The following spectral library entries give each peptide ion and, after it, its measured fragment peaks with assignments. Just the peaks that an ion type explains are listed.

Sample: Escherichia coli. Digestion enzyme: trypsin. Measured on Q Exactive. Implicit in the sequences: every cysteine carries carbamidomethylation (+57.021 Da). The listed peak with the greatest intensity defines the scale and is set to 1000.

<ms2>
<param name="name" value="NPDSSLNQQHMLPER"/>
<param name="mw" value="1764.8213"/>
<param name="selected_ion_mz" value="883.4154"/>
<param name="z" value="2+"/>
<mass_to_charge>175.119 184.108 195.076 212.103 309.119 310.102 327.130 401.214 483.183 514.298 645.339 782.396 910.456 1038.514 1152.559 1365.629 1439.696</mass_to_charge>
<ab>376 109 142 240 112 154 85 1000 99 396 250 235 146 118 255 92 120</ab>
<label>"y1" "a2" "b2-NH3" "b2" "b3-H2O" "b3-NH3" "b3" "y3" "b5-H2O" "y4" "y5" "y6" "y7" "y8" "y9" "b12" "y12"</label>
</ms2>
Confidence in the match: 99%

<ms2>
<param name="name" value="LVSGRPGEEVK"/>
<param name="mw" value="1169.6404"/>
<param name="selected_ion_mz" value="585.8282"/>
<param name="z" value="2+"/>
<mass_to_charge>84.081 86.097 101.108 129.102 130.086 147.113 185.165 213.159 228.170 246.181 300.194 301.162 357.214 375.222 513.315 658.343 796.426 897.474 925.472 940.477 941.469 958.495 996.543 1024.535 1057.551</mass_to_charge>
<ab>324 961 15 368 343 531 1000 251 23 305 15 22 42 24 68 25 48 68 271 18 60 391 77 87 60</ab>
<label>"immonium K-NH3" "immonium L/I" "immonium K" "y1-H2O" "y1-NH3" "y1" "a2" "b2" "y2-H2O" "y2" "b3" "int(SGR)" "b4" "y3" "b5" "y6" "b8" "a9" "b9" "y9-H2O" "y9-NH3" "y9" "a10" "b10" "y10"</label>
</ms2>
Confidence in the match: 99%